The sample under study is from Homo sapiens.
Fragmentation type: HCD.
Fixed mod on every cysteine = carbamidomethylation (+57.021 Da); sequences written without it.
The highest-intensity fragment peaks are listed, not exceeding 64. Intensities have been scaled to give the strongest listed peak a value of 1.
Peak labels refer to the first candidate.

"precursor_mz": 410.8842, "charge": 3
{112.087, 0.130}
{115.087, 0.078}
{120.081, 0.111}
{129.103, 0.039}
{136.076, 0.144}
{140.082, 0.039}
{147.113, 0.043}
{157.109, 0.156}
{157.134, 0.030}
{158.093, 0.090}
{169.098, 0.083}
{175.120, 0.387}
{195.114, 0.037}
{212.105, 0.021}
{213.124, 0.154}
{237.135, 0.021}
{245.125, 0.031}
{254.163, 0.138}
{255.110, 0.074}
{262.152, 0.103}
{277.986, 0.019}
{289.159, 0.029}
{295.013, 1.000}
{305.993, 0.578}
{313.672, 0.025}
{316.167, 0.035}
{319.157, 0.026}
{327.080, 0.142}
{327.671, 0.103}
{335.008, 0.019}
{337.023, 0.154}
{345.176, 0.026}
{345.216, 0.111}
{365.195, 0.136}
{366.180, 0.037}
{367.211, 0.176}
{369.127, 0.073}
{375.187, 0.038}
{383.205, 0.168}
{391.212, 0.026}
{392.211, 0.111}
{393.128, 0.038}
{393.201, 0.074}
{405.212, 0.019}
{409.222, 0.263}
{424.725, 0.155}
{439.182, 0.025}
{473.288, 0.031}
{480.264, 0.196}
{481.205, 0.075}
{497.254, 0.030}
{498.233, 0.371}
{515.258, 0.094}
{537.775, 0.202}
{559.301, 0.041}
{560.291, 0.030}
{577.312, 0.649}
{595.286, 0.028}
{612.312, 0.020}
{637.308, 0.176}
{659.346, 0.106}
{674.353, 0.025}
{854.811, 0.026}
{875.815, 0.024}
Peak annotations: y(1) +R = 175.12; y(2) +S = 262.15; y(3) +F = 409.22; y(4) +A = 480.26; y(5) +P = 577.31; y(5)^2 = 289.16; y(6)^2 +R = 367.21; y(7)^2 +D = 424.73; y(9)^2 +PE = 537.78; b(2) +RP = 254.16; b(3) +E = 383.21; b(4) +D = 498.23; b(5)^2 +R = 327.67; y(1)-H2O = 157.11; y(1)-NH3 = 158.09; y(2)-NH3 = 245.13; y(3)-H2O = 391.21; y(5)-H2O = 559.30; y(5)-NH3 = 560.29; b(2)-NH3 = 237.14; b(3)-H2O = 365.20; b(3)-NH3 = 366.18; b(4)-NH3 = 481.21; b(5)-NH3 = 637.31; b(5)-NH3^2 = 319.16; parent-NH3^3 = 405.21; int. PA = 169.10; int. PAF = 316.17; int. PEDRP = 595.29; immonium R-NH3 = 112.09; immonium F = 120.08
Call: RPEDRPAFSR
Estimated confidence: firm
Other candidates: none close
Formula: C52H83N19O16
Mass error: +3.5 ppm
Observed mass: 1229.631 Da
Order not fixed by the main ion series: none